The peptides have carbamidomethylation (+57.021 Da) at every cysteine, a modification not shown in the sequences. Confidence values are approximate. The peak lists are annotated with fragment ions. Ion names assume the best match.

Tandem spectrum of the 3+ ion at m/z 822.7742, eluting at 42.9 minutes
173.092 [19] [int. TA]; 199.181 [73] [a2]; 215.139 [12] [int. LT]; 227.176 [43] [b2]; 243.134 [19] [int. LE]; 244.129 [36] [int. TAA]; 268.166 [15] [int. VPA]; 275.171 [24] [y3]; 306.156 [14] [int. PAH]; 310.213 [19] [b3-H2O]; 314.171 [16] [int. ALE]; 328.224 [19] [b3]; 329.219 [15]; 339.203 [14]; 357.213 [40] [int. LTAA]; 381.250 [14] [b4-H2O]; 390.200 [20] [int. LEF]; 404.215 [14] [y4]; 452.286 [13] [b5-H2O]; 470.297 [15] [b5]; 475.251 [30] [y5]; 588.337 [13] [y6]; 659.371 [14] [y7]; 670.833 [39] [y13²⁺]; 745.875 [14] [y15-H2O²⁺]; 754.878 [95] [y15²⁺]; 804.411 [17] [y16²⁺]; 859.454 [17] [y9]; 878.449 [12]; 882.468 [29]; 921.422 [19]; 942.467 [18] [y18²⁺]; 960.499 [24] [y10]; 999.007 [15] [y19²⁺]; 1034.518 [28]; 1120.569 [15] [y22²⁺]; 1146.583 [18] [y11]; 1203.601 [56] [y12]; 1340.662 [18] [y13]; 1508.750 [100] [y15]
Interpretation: ILTAALEFVPAHGWTAEAIAEGAK
ID confidence: 99%
PTMs: none | Precursor error: +2.2 ppm | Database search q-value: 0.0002 | Neutral mass: 2465.301 Da | Stretches of unproven order: E7-F8, P10-A11, A16-E17, G22-K24

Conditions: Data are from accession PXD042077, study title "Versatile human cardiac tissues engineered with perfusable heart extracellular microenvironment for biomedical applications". The sample was obtained from Sus scrofa domesticus. Protein cleavage by trypsin. The spectra come from Q Exactive HF, and fragmentation was by HCD.